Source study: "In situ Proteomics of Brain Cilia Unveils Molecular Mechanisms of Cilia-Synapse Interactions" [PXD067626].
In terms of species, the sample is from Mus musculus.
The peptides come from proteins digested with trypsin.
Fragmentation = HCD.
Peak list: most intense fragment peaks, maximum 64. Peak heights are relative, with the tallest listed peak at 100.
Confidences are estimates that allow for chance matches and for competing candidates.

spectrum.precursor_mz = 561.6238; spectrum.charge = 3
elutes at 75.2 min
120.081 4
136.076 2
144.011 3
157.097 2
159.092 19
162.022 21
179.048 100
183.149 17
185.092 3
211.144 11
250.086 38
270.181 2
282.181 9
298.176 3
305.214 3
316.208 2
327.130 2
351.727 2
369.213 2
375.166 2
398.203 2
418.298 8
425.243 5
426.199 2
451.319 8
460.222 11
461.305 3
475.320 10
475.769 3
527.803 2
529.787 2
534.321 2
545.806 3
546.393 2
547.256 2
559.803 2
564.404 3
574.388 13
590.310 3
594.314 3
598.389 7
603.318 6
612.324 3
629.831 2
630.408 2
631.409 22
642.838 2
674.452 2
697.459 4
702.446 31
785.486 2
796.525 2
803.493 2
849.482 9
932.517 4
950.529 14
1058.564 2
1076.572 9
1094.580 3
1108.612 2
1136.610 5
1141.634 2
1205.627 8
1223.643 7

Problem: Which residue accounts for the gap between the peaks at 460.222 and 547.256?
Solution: The residue mass of serine (S) is 87.032, which matches the gap of 87.034.

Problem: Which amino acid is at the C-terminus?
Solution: Cysteine (C).

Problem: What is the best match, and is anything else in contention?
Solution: [+304.2071]-IGVGAM[+15.9949]TWSPLAC[+57.0215] 99%

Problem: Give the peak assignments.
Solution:
int(GV)	157.097
imm. W	159.092
y(1)	179.048
int(PL-CO)	183.149
int(SP)	185.092
int(PL)	211.144
y(2)	250.086
int(PLA)	282.181
int(SPL)	298.176
intact tag	305.214
int(SPLA)	369.213
int(TWS)	375.166
b(1)	418.298
y(4)	460.222
b(2)	475.320
a(3)	546.393
y(5)	547.256
b(3)	574.388
b(4)	631.409
a(5)	674.452
b(5)	702.446
b(6)-CH4SO	785.486
b(6)	849.482
b(7)-H2O	932.517
b(7)	950.529
a(8)	1108.612
b(8)	1136.610
b(9)-H2O	1205.627
b(9)	1223.643

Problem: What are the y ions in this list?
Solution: y1, y2, y4 and y5.

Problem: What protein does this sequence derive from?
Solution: Voltage-gated potassium channel subunit beta-1 (Kcnab1, P63143), residues 270 to 282; the same sequence is also encoded elsewhere (other genes: 1).

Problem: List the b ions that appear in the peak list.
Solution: b1, b2, b3, b4, b5, b6, b7, b8 and b9.